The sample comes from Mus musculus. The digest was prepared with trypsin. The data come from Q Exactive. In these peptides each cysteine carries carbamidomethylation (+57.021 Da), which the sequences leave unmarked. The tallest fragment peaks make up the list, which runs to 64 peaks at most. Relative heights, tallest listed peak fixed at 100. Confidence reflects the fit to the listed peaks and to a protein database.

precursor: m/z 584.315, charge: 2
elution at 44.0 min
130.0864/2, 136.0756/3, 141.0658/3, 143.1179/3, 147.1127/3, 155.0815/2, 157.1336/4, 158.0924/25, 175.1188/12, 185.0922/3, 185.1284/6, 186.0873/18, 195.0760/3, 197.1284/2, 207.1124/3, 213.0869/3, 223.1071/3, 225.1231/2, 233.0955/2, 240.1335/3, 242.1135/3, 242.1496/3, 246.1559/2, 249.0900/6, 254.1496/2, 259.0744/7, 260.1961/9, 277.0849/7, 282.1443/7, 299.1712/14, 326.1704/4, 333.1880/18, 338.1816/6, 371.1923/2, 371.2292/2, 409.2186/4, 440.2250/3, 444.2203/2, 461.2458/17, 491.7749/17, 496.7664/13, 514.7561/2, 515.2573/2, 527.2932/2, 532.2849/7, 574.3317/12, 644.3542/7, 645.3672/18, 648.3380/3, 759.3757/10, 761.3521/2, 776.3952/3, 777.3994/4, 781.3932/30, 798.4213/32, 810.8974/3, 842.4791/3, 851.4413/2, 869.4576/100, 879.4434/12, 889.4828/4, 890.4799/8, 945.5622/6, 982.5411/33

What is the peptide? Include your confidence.
  NALAH[Oxidation]ALQSAR (confidence 0.90)

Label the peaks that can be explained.
157.1336: int AL-CO, 158.0924: a_2, 175.1188: y_1, 185.1284: int AL, 186.0873: b_2, 242.1496: int LQ, 246.1559: y_2, 282.1443: b_3-NH3, 299.1712: b_3, 333.1880: y_3, 338.1816: int LAH[Oxidation], 409.2186: b_8-H2O^2, 444.2203: y_4-NH3, 461.2458: y_4, 491.7749: y_9^2, 527.2932: y_10^2, 574.3317: y_5, 645.3672: y_6, 781.3932: y_7-NH3, 798.4213: y_7, 851.4413: y_8-H2O, 869.4576: y_8, 982.5411: y_9

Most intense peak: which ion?
For m/z 869.4576, the assignment is y_8: the last 8 residues (AHALQSAR), charge 1+.

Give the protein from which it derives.
Myosin-4 (Myh4, Q5SX39), residues 1331 to 1341 (not unique: other genes encoding it, 1).

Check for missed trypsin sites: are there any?
None.

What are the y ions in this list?
y1, y2, y3, y4, y5, y6, y7, y8, y9 and y10.